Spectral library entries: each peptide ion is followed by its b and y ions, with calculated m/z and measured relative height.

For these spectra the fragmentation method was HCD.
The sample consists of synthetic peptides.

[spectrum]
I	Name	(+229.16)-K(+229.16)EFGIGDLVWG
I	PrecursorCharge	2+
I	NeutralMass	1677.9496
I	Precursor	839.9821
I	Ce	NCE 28
m/z;int;ion
262.119;7.0;y2
361.187;1.0;y3
517.326;2.0;b5++
603.350;31.0;b7++
659.892;40.0;b8++
709.426;100.0;b9++
802.466;19.0;b10++
1033.645;1.0;b5
1205.693;2.0;b7
1318.777;2.0;b8
1417.846;4.0;b9

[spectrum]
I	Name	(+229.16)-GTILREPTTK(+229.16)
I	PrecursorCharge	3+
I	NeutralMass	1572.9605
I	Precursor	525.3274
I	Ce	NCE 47
m/z;int;ion
287.192;14.0;b1
338.216;2.0;y4++
376.276;42.0;y1
385.758;32.0;b5++
388.239;77.0;b2
450.279;6.0;b6++
477.323;44.0;y2
480.787;1.0;y6++
498.806;1.0;b7++
501.323;100.0;b3
537.329;2.0;y7++
549.329;2.0;b8++
578.371;37.0;y3
593.871;2.0;y8++
614.407;39.0;b4
675.424;54.0;y4
770.509;2.0;b5
804.466;9.0;y5
1198.699;2.0;b9

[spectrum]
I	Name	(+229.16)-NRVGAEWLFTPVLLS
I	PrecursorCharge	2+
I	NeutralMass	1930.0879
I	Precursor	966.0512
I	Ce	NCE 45
m/z;int;ion
219.134;9.3;y2
344.213;14.7;b1
500.314;16.0;b2
521.785;100.0;b7++
578.327;84.0;b8++
651.861;33.3;b9++
656.404;2.7;b4
702.385;8.0;b10++
727.441;9.3;b5
856.484;61.3;b6
1042.563;28.0;b7
1155.647;12.0;b8
1275.698;13.3;y11
1302.716;4.0;b9
1332.720;1.3;y12

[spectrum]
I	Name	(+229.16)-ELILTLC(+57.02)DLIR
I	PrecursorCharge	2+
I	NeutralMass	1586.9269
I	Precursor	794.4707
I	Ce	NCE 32
m/z;int;ion
175.119;61.0;y1
288.203;6.0;y2
359.213;80.0;b1
401.287;100.0;y3
472.297;69.0;b2
516.314;8.0;y4
585.381;75.0;b3
676.345;9.0;y5
698.465;50.0;b4
789.429;20.0;y6
799.513;42.0;b5
890.476;39.0;y7
912.597;28.0;b6
1003.560;83.0;y8
1072.627;14.0;b7
1116.645;48.0;y9
1187.654;86.0;b8
1229.729;52.0;y10
1300.738;25.0;b9
1413.823;18.0;b10

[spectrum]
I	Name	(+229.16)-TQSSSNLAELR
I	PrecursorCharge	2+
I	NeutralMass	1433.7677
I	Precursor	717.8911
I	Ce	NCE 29
m/z;int;ion
175.119;31.0;y1
288.203;100.0;y2
331.218;19.0;b1
417.246;2.0;y3
459.276;13.0;b2
488.283;2.0;y4
546.308;7.0;b3
601.367;3.0;y5
633.341;3.0;b4
720.373;5.0;b5
802.442;7.0;y7
834.415;14.0;b6
889.474;8.0;y8
947.500;16.0;b7
976.506;15.0;y9
1018.537;16.0;b8
1104.564;20.0;y10
1147.579;74.0;b9
1260.663;20.0;b10

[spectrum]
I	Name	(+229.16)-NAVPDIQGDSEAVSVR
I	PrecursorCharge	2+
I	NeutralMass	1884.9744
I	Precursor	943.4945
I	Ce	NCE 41
m/z;int;ion
175.119;25.0;y1
274.187;4.0;y2
344.213;69.0;b1
361.219;6.0;y3
415.250;100.0;b2
460.288;4.0;y4
514.319;42.0;b3
531.325;17.0;y5
660.367;3.0;y6
726.398;19.0;b5
747.400;40.0;y7
839.482;5.0;b6
862.427;2.0;y8
919.448;5.0;y9
967.541;3.0;b7
1047.506;3.0;y10
1160.591;20.0;y11
1275.618;2.0;y12
1372.670;17.0;y13
1471.739;1.0;y14
1542.776;1.0;y15

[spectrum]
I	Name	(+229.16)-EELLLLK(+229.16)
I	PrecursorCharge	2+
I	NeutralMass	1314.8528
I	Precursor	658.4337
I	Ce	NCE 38
m/z;int;ion
359.213;52.0;b1
376.276;91.0;y1
488.255;88.0;b2
489.360;74.0;y2
601.339;80.0;b3
602.444;71.0;y3
714.424;100.0;b4
715.528;37.0;y4
827.508;86.0;b5
828.612;20.0;y5
940.592;32.0;b6
957.655;24.0;y6

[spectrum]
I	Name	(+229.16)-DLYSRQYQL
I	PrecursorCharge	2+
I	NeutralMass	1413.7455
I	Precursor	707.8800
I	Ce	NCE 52
m/z;int;ion
132.102;6.0;y1
260.160;1.0;y2
345.197;100.0;b1
432.742;3.0;b5++
458.281;54.0;b2
621.345;23.0;b3
707.383;5.0;y5
708.377;9.0;b4
864.478;2.0;b5
957.479;3.0;y7

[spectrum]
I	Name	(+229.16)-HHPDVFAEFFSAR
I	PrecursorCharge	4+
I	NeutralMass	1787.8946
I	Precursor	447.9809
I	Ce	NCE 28
m/z;int;ion
167.098;1.0;y3++
175.119;17.0;y1
240.632;13.0;y4++
246.156;13.0;y2
314.166;6.0;y5++
333.188;97.0;y3
358.688;51.0;b4++
367.229;9.0;b1
408.222;80.0;b5++
480.257;92.0;y4
481.756;93.0;b6++
504.288;37.0;b2
517.274;89.0;b7++
581.796;100.0;b8++
627.325;32.0;y5
655.330;10.0;b9++
716.368;4.0;b4
756.367;3.0;y6
815.436;6.0;b5
962.505;2.0;b6
1033.542;1.0;b7
1162.584;1.0;b8